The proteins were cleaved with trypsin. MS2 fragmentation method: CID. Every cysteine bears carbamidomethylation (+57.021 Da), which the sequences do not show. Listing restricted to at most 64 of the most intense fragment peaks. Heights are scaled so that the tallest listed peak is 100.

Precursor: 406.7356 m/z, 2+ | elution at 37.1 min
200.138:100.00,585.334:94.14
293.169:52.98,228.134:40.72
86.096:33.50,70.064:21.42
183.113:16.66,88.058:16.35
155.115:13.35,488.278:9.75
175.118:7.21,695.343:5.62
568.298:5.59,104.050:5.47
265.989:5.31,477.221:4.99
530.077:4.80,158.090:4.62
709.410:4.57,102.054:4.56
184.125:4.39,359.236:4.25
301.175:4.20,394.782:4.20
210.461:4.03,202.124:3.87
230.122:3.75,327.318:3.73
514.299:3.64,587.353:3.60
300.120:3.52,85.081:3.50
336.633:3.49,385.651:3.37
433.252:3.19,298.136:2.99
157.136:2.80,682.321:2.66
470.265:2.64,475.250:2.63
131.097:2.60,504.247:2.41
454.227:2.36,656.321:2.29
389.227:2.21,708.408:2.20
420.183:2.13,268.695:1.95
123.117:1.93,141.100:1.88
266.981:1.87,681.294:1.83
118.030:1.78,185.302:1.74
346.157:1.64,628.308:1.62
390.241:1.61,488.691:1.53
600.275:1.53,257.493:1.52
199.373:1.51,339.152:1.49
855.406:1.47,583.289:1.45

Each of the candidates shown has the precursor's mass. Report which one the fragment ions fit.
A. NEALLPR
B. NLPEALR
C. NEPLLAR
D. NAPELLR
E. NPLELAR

B, which is NLPEALR.

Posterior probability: 95%
Fragment matches: 70.064 = imm(P), 86.096 = imm(L/I), 102.054 = imm(E), 158.090 = y1-NH3, 175.118 = y1, 200.138 = a2, 228.134 = b2, 293.169 = y5²⁺, 298.136 = int PEA, 359.236 = y3, 454.227 = b4, 470.265 = y4-H2O, 488.278 = y4, 568.298 = y5-NH3, 585.334 = y5